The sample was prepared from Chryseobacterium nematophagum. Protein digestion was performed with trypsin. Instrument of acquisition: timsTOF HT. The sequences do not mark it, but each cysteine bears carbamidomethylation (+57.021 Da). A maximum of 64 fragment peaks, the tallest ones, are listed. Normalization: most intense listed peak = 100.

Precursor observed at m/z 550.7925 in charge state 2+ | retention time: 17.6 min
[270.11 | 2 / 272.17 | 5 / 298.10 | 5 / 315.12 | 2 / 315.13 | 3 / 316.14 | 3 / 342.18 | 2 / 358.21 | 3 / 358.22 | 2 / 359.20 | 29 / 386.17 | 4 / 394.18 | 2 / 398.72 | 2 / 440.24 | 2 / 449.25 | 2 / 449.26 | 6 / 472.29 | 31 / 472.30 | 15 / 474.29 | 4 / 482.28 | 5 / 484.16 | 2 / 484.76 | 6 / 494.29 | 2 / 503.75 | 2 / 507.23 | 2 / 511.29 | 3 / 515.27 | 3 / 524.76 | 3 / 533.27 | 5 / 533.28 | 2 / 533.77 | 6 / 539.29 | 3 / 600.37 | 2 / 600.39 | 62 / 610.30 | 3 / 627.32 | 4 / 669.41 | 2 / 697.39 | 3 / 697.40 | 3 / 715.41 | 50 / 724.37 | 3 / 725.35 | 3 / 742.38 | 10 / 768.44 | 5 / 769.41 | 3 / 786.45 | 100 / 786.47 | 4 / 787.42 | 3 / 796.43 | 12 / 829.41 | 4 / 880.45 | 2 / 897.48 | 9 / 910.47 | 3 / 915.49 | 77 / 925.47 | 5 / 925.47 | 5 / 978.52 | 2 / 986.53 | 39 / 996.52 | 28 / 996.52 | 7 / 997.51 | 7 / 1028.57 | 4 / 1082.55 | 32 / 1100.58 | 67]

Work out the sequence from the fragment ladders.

The 2+ precursor ion, m/z 550.7925, has neutral mass 1099.570 Da.

y series, read from the C-terminus, beginning at water plus a proton (19.018):
y2 272.17: +253.15 = a gap that could be P + R
y3 359.20: +87.03 = S
y4 472.29: +113.09 = L/I
y5 600.39: +128.10 = K
y6 715.41: +115.02 = D
y7 786.45: +71.04 = A
y8 915.49: +129.04 = E
y9 986.53: +71.04 = A
Difference between MH+ and the last y ion: 114.05 = N

b ladder from the N-terminus, baseline proton = 1.007:
b? 315.13: +314.12 = a gap that could be Q + W
b? 386.17: +71.04 = A
b? 742.38: +356.21 = a gap, not read here
b? 829.41: +87.03 = S
MH+ minus water minus the last b ion: 253.16 = a gap that could be P + R

The steps fix NAEADKLS[gap 253.15], where a mass stands for residues that they leave open. L = Leu or Ile.

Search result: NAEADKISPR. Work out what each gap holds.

253.15: PR, 253.154 by calculation
Calculated mass 1099.562 Da; observed 1099.570 Da.

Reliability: firm, 99%
Fragment annotation: y2 = 272.17, b3-NH3 = 298.10, b3 = 315.13, y3-NH3 = 342.18, y6^2 = 358.21, y3 = 359.20, b4 = 386.17, y8-H2O^2 = 449.25, y4 = 472.29, b5-NH3 = 484.16, y9-H2O^2 = 484.76, y5 = 600.39, y6-H2O = 697.40, y6 = 715.41, b7-H2O = 724.37, b7-NH3 = 725.35, b7 = 742.38, y7-H2O = 768.44, y7 = 786.45, b8 = 829.41, y8-H2O = 897.48, y8 = 915.49, y9 = 986.53, p = 1100.58